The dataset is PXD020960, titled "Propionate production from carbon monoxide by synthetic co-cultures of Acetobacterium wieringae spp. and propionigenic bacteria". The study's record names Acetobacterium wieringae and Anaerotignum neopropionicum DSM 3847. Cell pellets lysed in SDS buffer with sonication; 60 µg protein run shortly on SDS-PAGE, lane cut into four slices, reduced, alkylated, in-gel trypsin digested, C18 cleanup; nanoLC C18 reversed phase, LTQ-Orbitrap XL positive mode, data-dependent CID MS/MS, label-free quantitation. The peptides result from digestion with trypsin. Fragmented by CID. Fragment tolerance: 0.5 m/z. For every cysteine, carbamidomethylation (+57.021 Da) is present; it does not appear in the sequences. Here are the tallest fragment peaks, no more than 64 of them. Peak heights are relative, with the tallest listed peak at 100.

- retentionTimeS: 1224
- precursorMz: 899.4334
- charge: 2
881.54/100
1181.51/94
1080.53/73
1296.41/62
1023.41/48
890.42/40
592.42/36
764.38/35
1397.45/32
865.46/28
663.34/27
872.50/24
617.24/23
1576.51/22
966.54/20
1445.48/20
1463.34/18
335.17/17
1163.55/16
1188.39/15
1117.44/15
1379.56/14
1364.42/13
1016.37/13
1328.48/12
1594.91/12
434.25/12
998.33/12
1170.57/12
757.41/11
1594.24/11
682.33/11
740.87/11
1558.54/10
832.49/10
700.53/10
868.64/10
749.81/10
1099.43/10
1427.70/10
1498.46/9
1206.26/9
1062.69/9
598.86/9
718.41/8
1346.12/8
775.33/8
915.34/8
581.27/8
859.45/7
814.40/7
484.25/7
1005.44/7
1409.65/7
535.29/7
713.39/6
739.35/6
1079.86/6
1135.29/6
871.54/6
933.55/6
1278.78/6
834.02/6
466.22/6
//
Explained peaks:
335.17	y3 +MGK
434.25	y4 +V
535.29	y5 +T
592.42	y6 +G
663.34	y7 +A
764.38	y8 +T
865.46	y9 +T
966.54	y10 +T
1023.41	y11 +G
1080.53	y12 +G
1181.51	y13 +T
1296.41	y14 +D
1397.45	y15 +T
1498.46	y16 +T
749.81	y16 2+
617.24	b6
718.41	b7 +T
775.33	b8 +G
832.49	b9 +G
933.55	b10 +T
1135.29	b12 +TT
1364.42	b15 +AGT
1594.91	b17 +VM
1005.44	y11-H2O
1163.55	y13-H2O
1379.56	y15-H2O
834.02	y18-H2O 2+
484.25	b5-H2O
757.41	b8-H2O
915.34	b10-H2O
1016.37	b11-H2O
1117.44	b12-H2O
1188.39	b13-H2O
890.42	precursor-H2O 2+
Likeliest peptide: LGETTDTGGTTTAGTVMGK
Confidence: very high, 99%
Close rivals: none
Modified residues: none
Monoisotopic mass: 1796.8462 Da
Error: +3.4 ppm
Intensity explained: 65%
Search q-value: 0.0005
From protein: BppU N-terminal domain-containing protein (CLNEO_07340, A0A136WG25)
Position in protein: 204-222
Protein's organism: Anaerotignum neopropionicum
Residues the ladder does not order: L1-E3, G18-K19